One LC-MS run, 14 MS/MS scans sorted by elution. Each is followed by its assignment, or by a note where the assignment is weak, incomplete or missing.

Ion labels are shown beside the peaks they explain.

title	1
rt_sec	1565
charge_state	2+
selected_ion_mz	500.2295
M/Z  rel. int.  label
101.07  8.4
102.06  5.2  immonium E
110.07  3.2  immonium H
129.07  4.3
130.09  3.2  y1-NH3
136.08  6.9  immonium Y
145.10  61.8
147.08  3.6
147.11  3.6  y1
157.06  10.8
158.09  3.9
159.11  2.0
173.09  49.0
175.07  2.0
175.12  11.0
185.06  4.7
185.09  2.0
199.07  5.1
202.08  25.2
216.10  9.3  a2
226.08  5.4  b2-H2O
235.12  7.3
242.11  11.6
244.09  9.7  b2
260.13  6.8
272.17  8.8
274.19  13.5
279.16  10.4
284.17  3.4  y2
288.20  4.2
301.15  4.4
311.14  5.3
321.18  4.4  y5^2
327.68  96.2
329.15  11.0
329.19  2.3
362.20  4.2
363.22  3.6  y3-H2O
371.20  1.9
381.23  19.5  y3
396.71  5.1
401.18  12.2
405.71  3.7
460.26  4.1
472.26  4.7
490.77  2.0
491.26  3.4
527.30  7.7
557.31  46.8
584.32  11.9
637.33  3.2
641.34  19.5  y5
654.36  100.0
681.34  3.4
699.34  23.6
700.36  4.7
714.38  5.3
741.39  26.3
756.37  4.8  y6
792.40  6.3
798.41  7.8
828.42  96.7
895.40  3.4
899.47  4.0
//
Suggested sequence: NEDPYPHK
Certainty: 70%

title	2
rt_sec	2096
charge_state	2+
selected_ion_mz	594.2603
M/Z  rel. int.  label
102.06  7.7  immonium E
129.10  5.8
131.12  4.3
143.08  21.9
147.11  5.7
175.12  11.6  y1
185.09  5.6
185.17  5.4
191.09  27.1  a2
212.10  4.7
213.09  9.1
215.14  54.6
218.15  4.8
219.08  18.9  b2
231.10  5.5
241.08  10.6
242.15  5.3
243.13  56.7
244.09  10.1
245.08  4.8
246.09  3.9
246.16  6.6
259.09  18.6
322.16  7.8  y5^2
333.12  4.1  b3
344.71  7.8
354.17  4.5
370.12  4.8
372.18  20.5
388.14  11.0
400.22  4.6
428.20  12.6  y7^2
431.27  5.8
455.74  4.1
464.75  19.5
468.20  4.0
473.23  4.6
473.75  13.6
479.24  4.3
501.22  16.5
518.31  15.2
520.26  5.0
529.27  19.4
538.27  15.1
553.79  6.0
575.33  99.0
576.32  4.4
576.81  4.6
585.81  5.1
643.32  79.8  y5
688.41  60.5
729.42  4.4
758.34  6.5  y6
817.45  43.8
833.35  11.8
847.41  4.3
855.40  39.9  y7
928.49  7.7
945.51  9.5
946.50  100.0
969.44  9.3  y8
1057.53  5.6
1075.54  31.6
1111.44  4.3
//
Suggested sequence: SMNPDPEQNR
Certainty: 99%

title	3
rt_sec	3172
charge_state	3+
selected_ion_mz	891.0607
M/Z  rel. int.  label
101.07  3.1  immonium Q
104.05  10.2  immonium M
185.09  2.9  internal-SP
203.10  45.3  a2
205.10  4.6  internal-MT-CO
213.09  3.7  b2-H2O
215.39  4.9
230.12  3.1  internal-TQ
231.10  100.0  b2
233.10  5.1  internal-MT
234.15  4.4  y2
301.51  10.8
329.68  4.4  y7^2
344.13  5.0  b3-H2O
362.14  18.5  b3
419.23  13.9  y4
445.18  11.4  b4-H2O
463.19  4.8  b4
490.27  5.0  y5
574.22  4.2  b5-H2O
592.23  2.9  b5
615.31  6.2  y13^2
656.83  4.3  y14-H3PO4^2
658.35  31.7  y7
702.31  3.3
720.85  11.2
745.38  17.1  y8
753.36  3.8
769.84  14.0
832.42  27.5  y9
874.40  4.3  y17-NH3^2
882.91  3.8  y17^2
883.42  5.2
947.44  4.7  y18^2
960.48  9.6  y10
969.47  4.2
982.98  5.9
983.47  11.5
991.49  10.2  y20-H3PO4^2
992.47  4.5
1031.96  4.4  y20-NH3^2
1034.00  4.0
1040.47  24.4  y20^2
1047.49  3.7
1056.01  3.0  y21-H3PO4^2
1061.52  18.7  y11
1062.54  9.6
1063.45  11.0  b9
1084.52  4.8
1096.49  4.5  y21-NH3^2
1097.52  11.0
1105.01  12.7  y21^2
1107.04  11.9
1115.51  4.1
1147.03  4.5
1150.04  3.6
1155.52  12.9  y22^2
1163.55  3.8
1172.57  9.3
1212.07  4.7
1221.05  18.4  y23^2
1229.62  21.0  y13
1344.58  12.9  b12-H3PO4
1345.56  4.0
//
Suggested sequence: TEMTEGEERPTT[Phospho]PATQSSPAAGQSK
Certainty: 80%
Runners-up: TEMTEGEERPT[Phospho]TPATQSSPAAGQSK (15%)

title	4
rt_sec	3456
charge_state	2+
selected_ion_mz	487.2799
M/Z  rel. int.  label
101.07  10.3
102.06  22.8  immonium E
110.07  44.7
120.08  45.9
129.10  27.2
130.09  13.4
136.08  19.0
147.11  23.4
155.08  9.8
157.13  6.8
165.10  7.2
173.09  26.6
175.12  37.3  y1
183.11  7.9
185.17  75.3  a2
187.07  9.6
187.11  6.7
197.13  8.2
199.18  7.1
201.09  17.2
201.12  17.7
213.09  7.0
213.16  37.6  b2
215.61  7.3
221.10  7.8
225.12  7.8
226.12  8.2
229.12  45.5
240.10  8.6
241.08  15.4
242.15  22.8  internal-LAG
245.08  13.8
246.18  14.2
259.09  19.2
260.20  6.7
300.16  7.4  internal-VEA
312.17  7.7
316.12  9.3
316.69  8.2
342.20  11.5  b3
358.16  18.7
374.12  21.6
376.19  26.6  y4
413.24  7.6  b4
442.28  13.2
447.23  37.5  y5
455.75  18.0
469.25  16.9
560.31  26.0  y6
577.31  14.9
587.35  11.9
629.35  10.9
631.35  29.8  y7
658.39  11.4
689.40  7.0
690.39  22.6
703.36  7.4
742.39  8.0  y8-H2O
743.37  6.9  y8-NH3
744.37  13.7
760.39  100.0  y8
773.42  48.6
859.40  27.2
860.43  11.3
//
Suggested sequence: IVEALAGSGR selected as M+1
Certainty: 99%

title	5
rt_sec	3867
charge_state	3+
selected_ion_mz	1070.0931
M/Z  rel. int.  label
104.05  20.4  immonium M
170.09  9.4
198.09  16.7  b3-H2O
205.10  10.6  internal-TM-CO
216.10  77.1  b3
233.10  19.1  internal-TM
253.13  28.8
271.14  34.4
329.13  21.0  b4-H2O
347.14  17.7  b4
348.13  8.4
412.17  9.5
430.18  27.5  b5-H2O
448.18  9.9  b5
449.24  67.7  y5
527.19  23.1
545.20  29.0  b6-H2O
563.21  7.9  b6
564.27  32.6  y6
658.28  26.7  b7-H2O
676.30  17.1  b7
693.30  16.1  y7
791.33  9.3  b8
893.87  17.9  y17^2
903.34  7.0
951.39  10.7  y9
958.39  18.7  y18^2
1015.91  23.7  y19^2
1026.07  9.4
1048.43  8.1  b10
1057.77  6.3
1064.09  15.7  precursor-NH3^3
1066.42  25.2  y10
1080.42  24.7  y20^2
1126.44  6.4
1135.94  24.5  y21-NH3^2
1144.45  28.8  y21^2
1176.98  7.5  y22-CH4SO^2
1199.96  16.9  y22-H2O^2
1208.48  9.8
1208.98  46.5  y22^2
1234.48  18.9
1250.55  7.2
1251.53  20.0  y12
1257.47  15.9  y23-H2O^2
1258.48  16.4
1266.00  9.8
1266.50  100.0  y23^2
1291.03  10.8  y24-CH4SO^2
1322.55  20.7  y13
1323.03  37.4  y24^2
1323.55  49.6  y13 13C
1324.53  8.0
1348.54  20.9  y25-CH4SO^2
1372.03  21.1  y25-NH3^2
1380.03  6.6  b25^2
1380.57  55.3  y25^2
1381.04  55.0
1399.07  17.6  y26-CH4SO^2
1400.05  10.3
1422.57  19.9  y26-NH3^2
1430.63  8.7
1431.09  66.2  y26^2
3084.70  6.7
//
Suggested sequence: GGTMTDLDEQEDESM[Oxidation]ETAGKDEEEN[Deamidated]GTGSK selected as M+1
Certainty: 90%

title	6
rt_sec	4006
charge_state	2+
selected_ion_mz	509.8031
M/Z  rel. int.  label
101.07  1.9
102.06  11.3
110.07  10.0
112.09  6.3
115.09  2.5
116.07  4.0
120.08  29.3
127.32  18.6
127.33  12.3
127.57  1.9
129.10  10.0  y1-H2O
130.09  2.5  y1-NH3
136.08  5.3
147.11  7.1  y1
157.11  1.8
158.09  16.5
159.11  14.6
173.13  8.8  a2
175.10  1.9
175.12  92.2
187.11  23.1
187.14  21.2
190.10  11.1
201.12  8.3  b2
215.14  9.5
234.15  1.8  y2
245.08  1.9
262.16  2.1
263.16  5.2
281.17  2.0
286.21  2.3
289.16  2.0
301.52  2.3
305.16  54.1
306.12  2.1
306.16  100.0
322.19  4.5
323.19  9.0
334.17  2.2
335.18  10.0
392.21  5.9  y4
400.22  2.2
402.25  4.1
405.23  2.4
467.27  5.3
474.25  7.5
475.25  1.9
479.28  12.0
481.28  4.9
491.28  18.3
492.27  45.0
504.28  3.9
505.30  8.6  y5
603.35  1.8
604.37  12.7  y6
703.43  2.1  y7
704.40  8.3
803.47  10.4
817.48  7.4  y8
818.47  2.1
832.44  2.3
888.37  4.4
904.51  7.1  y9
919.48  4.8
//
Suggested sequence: LSNVVIGTSK selected as M+1
Certainty: 90%

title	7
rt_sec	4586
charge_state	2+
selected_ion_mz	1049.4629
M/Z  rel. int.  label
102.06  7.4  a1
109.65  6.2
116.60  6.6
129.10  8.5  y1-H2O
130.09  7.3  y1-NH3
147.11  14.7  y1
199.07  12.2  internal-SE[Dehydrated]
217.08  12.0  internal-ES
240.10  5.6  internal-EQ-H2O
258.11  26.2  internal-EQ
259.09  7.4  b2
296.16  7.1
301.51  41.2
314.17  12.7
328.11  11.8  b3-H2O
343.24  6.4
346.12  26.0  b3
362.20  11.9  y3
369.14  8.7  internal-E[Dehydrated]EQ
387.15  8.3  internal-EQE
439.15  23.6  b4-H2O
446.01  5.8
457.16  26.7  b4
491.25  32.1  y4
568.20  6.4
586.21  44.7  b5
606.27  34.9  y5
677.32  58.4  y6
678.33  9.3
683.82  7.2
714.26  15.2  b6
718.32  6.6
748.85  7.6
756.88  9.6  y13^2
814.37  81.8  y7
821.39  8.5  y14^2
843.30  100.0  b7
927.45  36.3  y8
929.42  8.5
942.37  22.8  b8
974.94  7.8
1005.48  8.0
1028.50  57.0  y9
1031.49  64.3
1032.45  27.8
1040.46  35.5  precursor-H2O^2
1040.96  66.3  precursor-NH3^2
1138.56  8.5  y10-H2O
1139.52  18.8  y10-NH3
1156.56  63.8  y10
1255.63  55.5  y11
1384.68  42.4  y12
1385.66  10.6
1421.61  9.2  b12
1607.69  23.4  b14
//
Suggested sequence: EESE[Dehydrated]EQEVQTLHADENTK
Certainty: 80%
Runners-up: EES[Dehydrated]EEQEVQTLHADENTK (5%)

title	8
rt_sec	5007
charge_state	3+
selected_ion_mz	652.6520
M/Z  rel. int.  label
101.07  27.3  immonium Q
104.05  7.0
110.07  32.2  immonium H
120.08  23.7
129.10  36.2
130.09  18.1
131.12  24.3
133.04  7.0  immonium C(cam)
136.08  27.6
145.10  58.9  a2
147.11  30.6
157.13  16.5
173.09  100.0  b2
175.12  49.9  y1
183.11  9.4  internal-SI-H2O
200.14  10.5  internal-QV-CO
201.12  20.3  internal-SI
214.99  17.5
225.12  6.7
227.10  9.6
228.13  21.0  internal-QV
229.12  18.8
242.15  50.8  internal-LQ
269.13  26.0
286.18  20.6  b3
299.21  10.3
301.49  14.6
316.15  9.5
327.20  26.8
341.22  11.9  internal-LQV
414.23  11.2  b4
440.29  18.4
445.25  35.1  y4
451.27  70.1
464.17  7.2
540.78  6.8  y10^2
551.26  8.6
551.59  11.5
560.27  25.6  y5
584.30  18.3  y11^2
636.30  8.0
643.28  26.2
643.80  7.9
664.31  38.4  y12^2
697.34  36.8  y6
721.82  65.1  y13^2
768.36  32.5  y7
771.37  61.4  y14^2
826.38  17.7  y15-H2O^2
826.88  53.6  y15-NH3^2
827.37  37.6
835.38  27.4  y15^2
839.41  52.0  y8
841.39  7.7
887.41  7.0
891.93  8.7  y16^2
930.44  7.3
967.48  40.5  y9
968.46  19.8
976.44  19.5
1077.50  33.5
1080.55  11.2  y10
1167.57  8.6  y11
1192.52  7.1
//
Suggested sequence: TALQVDC[Carbamidomethyl]SIQAAHDGVNR selected as M+1
Certainty: 99%

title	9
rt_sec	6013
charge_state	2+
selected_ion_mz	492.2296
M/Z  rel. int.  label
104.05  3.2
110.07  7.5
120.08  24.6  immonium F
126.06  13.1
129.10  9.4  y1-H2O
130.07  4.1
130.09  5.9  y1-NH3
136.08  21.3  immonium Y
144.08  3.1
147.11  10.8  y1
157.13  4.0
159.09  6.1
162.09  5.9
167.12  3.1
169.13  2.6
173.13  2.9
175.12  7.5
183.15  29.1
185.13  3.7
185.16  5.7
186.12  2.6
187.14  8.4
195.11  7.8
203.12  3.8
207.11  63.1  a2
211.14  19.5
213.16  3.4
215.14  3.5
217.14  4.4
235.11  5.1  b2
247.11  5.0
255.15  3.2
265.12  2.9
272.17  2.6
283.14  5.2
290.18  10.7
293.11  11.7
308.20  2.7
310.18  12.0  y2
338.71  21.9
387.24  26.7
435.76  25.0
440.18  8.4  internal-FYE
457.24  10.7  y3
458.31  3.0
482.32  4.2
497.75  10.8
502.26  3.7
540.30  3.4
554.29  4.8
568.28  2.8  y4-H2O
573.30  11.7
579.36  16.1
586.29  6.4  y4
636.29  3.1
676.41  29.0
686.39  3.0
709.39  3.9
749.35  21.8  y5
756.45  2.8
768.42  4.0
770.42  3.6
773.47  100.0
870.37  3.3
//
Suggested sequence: SFYEFYK
Certainty: 85%

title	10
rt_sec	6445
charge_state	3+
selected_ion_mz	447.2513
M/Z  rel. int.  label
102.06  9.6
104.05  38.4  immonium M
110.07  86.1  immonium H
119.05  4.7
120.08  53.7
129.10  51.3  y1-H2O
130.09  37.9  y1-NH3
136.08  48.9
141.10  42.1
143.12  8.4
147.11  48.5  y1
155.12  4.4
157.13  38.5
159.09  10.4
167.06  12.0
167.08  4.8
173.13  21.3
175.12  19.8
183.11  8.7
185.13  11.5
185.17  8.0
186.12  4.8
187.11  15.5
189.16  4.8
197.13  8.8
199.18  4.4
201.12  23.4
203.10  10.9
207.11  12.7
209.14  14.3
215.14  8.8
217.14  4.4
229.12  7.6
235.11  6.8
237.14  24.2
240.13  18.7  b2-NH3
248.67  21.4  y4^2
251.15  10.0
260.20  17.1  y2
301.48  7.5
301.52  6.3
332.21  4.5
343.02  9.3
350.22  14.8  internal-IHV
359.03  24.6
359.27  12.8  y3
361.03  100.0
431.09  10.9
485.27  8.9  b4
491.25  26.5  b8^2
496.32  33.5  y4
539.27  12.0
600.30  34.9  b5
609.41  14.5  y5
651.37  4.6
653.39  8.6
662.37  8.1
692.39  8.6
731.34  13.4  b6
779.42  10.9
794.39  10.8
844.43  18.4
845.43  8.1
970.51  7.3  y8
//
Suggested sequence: K[Carbamidomethyl]ALDDMIHVLK
Certainty: 80%
Runners-up: [Carbamidomethyl]-KALDDMIHVLK (10%)

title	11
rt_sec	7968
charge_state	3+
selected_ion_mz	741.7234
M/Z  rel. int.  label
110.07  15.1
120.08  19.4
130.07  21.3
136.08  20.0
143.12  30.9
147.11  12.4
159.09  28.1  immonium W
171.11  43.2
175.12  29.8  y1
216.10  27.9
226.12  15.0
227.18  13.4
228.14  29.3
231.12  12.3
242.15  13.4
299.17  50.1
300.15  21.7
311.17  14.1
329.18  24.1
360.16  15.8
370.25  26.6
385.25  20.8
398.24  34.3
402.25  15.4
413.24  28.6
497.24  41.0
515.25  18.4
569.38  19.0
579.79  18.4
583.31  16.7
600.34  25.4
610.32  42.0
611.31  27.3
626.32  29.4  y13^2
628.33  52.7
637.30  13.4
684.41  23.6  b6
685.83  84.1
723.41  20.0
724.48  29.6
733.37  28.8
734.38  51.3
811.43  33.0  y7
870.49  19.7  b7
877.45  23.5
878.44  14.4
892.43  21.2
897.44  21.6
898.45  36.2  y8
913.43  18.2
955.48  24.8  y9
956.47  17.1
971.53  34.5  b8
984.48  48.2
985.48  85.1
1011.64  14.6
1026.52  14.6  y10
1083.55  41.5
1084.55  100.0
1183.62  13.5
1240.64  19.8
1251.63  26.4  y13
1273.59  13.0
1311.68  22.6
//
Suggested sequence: REITALWTPGAAGSPAEEPLR selected as M+1
Certainty: 90%

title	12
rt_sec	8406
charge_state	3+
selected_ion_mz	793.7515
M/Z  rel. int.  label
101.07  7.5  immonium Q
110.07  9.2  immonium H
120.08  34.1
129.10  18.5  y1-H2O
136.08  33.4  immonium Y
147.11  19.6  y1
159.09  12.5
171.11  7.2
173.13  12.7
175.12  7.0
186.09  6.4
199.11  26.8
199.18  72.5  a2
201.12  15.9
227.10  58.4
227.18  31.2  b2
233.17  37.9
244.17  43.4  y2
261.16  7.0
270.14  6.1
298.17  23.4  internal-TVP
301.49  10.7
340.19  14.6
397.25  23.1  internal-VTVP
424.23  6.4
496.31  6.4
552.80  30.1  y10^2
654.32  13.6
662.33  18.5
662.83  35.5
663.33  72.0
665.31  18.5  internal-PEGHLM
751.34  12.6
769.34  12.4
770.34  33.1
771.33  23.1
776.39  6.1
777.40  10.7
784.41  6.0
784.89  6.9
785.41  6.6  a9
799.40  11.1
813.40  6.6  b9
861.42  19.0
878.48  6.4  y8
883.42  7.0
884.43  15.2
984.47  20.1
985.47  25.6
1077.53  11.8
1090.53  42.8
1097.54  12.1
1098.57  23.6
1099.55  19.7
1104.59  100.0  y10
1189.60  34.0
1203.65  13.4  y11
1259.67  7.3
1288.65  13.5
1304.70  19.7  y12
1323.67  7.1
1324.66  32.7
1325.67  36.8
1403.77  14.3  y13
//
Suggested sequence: LLSGGGQAEYVTVPEGHLMPVPK
Certainty: 90%

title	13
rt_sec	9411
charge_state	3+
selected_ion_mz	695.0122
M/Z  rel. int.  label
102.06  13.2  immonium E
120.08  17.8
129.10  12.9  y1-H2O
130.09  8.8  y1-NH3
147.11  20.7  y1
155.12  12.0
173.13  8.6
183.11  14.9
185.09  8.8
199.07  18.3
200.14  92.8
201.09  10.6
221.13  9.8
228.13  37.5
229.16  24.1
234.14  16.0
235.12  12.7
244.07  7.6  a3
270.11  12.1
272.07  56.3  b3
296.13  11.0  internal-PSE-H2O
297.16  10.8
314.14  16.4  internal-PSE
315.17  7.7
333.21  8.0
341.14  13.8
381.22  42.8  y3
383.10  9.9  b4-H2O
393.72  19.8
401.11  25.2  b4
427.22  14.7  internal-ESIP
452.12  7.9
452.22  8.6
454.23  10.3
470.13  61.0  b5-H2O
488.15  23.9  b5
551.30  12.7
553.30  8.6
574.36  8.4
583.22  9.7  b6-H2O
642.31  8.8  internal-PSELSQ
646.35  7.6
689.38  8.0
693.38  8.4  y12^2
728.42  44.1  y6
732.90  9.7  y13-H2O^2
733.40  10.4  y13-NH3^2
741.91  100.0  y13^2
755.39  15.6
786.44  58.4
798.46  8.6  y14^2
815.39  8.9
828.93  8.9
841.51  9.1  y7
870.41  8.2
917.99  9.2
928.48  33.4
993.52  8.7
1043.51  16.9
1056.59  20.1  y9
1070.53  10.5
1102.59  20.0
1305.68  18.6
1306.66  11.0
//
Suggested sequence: C[Pyro-carbamidomethyl]GAESIPSELSQLPHLPHK
Certainty: 70%

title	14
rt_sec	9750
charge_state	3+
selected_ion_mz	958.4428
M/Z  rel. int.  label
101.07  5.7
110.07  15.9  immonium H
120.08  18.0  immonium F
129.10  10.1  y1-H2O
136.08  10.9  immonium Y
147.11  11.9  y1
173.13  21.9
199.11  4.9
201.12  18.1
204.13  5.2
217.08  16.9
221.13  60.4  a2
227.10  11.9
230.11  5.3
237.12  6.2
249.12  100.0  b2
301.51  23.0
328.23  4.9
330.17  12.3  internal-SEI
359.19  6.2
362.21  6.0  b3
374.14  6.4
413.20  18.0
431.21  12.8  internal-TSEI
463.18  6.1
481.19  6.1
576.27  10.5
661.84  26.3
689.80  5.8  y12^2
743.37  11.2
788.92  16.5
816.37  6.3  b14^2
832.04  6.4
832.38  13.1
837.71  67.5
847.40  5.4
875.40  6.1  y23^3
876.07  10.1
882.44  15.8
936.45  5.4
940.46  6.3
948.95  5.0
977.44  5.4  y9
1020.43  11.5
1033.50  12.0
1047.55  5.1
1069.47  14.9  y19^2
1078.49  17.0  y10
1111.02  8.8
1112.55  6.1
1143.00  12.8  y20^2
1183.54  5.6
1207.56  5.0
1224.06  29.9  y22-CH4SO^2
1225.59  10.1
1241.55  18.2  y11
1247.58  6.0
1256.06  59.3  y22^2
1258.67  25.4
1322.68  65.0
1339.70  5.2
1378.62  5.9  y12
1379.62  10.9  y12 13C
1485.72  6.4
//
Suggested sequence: TFIPEM[Oxidation]SETSEILHYTASEAEDVEK selected as M+1
Certainty: 90%

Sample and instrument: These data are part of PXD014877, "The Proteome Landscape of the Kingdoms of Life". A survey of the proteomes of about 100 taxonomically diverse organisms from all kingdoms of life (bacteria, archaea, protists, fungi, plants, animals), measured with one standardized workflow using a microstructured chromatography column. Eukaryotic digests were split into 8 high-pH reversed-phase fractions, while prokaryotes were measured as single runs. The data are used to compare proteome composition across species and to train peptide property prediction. Experimental condition: organism: Gallus gallus; fraction: high-pH fraction 7. Enzymatic digestion was performed using trypsin. The peptide ions were fragmented by HCD; the mass spectrometer was Q Exactive.